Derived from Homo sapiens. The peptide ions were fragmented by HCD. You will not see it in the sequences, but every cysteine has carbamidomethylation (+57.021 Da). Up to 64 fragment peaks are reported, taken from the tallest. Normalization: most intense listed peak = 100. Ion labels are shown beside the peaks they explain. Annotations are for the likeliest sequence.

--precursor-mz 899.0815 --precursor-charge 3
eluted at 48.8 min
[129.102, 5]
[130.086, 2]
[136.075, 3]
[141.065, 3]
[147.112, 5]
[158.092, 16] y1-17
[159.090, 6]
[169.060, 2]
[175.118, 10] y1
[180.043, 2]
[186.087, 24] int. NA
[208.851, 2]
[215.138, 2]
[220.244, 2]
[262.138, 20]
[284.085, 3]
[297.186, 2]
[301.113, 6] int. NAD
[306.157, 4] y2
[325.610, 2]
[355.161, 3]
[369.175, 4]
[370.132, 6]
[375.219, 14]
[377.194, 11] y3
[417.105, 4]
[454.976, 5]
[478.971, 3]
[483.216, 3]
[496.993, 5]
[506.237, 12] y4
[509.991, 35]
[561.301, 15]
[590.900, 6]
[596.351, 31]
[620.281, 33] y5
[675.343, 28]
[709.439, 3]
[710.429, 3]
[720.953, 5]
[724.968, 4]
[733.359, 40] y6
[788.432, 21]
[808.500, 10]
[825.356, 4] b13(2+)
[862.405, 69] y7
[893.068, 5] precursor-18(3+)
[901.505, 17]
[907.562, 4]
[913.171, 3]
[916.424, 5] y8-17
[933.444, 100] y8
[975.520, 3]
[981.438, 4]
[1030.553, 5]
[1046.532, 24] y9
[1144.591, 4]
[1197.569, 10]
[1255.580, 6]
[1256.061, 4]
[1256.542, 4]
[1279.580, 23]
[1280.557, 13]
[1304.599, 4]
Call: DFEKEKQQRNADCLAELNEAMR (90%)
Molecular formula: C110H179N35O40S2 | Calculated mass: 2694.2490 Da | Precursor error: -9.8 ppm | Share of listed intensity explained: 49% | Taxon: Homo sapiens | Measured neutral mass: 2694.223 Da | Residues the ladder does not order: D1-C13